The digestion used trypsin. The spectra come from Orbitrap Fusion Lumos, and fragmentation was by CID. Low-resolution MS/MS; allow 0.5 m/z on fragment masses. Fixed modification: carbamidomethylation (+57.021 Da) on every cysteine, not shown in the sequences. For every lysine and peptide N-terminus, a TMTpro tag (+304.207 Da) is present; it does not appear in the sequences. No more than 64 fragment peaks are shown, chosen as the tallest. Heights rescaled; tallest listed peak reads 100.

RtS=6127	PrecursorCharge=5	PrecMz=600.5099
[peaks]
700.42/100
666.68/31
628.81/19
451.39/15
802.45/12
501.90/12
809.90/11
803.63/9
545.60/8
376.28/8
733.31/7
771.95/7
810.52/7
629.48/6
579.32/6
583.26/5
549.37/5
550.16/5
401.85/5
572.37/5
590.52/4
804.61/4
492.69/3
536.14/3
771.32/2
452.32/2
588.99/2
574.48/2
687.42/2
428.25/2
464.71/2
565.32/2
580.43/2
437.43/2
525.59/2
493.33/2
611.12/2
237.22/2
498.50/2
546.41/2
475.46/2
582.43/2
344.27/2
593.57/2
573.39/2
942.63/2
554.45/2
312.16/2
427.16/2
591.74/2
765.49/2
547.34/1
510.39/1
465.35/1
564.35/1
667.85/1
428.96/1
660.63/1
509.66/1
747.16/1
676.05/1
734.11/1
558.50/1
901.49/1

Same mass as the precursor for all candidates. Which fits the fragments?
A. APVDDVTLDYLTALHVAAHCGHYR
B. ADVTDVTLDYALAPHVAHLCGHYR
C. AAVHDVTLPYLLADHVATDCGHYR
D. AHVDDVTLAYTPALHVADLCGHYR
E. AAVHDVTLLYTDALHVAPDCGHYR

A = APVDDVTLDYLTALHVAAHCGHYR.

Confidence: 99%
Identified fragments: 376.28 [b(1)]; 501.90 [b(7)++]; 572.37 [b(3)]; 573.39 [b(3) isotope]; 628.81 [y(16)+++]; 666.68 [y(17)+++]; 687.42 [b(4)]; 700.42 [y(18)+++]; 802.45 [b(5)]; 809.90 [y(21)+++]